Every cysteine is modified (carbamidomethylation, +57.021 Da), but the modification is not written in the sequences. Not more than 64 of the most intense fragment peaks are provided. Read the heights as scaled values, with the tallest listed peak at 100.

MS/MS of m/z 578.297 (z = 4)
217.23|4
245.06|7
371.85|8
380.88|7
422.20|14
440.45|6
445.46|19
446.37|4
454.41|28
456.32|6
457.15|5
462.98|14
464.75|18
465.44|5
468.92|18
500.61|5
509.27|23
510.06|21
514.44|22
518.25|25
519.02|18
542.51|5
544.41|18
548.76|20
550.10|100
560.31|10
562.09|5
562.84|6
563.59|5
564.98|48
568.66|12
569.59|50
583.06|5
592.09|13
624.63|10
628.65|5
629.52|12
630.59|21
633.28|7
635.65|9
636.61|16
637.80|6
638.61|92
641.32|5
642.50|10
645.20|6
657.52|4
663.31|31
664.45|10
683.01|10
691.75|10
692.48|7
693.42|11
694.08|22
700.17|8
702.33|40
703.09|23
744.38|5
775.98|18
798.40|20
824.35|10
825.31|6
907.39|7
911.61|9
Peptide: GQHVPGSPFQFTVGPLGEGGAHK(+6) (fairly high, 90%)
Mods: a heavy SILAC label on K23
Chemical formula: C98[13C]6H154N30O30
Intensity explained: 52%
Backbone bonds with an ion: 8 of 22
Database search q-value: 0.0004
Stretches of unproven order: G1-V4, P5-S7, G14-K23
Assignments:
380.88 b8^2
422.20 b4
454.41 b9^2
464.75 y10^2
514.44 y11^2
518.25 b10^2
550.10 y16^3
564.98 y12^2
592.09 b11^2 or y18-H2O^3
630.59 y19^3
638.61 y13^2
642.50 b12^2
663.31 b7
664.45 b7 M+1
683.01 b13-H2O^2
691.75 b13^2
702.33 y14^2
775.98 y15^2
824.35 y16^2
907.39 b9

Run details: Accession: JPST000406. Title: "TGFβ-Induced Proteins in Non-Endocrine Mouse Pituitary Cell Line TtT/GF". Source species: Mus musculus. The study asks which proteins are induced by TGFβ in the mouse pituitary cell line TtT/GF, which has folliculostellate and pericyte-like properties. SILAC was used: vehicle-treated cells in light medium were mixed with heavy-labelled cells treated with TGFβ or with the TGFβ receptor I inhibitor SB431542, in three experiments, with fractionated samples measured twice. Sample conditions: strain: TtT/GF; material: cultured cells; silac mix: vehicle (light) and TGFβ (heavy); fraction: fraction 17. Proteolysis: trypsin. Instrument = LTQ Orbitrap. Low-resolution MS/MS; allow 0.5 m/z on fragment masses.